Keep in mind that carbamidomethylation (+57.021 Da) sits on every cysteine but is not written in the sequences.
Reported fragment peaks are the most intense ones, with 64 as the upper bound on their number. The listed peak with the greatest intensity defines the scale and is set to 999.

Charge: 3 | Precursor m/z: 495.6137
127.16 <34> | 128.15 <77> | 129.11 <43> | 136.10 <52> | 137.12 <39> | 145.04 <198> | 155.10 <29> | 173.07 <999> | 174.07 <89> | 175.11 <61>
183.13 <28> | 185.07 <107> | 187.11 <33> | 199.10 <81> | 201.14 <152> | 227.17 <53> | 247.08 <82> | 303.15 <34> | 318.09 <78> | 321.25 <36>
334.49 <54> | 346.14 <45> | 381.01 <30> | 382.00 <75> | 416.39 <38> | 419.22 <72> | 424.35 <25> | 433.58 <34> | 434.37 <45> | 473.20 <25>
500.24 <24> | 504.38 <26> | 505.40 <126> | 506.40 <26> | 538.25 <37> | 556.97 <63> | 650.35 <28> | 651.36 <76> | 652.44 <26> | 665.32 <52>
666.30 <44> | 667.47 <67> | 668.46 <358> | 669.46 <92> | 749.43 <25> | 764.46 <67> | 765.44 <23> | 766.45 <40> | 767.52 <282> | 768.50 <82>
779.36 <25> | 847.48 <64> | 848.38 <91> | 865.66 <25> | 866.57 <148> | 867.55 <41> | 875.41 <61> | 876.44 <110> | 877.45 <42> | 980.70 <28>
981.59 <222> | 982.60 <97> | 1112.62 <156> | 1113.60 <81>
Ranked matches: {"TVTAMDVVYALK(+8.01)R(+10.01)": "99%"}
Chemical formula: C53[13C]12H111N11[15N]6O19S | Theoretical neutral mass: 1483.8188 Da | Share of listed intensity explained: 59% | Backbone bonds with an ion: 10 of 12 | Source protein: Histone H4 (H4C1, P62805) | Protein positions: 81-93 | Organism: Homo sapiens | Order not shown by the fragments: T1-V2, T3-A4
What each peak is:
ion	m/z
y1	185.07
y2	321.25
y3	434.37
y4	505.40
y5	668.46
y6	767.52
y7	866.57
y8	981.59
y9	1112.62
y9 2+	556.97
b2	201.14
b5	504.38
y3-H2O	416.39
b2-H2O	183.13
a2	173.07
immonium Y	136.10
y4 iso1	506.40
y5 iso1	669.46
y6 iso1	768.50
y7 iso1	867.55
y8 iso1	982.60
y9 iso1	1113.60

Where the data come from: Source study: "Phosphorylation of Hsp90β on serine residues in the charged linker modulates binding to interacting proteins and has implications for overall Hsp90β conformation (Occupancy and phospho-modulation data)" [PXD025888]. The sample originates from Homo sapiens. Mass spectrometer used: Orbitrap Fusion. Fragment tolerance: 0.5 m/z.